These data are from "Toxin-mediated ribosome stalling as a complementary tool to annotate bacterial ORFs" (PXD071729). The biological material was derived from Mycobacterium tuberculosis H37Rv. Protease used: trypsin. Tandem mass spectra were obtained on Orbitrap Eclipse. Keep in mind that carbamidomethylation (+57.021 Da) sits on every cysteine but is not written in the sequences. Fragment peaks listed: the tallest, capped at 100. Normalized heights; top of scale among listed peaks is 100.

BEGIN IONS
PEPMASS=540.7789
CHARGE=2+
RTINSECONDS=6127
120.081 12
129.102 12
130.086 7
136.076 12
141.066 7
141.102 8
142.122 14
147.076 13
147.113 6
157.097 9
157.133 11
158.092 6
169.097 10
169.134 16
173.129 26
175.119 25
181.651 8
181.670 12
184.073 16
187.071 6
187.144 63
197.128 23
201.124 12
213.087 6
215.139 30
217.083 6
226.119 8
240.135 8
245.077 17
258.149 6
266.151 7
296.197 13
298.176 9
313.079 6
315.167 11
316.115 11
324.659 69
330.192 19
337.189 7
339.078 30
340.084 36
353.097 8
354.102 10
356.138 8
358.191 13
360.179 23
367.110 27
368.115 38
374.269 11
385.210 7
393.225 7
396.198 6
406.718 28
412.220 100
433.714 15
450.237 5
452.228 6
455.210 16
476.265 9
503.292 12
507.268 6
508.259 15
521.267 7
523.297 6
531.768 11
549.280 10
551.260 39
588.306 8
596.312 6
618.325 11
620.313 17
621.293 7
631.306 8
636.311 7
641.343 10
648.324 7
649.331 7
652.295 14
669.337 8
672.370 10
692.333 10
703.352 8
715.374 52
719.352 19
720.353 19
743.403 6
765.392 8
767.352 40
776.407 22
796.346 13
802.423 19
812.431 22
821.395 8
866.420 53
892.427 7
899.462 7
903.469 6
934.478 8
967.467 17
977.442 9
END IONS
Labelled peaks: {"y5": 412.220, "a2": 187.144, "y9": 866.420, "y8": 767.352, "b2": 215.139, "b2-H2O": 197.128, "y9-CH4SO": 802.423, "y10": 967.467, "y7": 620.313, "internal VM(+15.99)AH": 455.210, "y9++": 433.714, "b3-H2O": 296.197, "y2": 147.076, "y4": 315.167, "y6": 549.280, "a6": 641.343, "y8-CH4SO": 703.352, "b9": 934.478, "internal PAA": 240.135, "internal M(+15.99)AH": 356.138, "b6": 669.337, "internal PPAA": 337.189, "internal PPA": 266.151, "y10-CH4SO": 903.469}
Likeliest peptide: LTVM(+15.99)AHPPAAG
P(correct): 99%
Modified residues: oxidation on M4; Precursor error: -0.1 ppm; Bond coverage: 8 of 10; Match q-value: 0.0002; Order taken from the database: P8-A9, A10-G11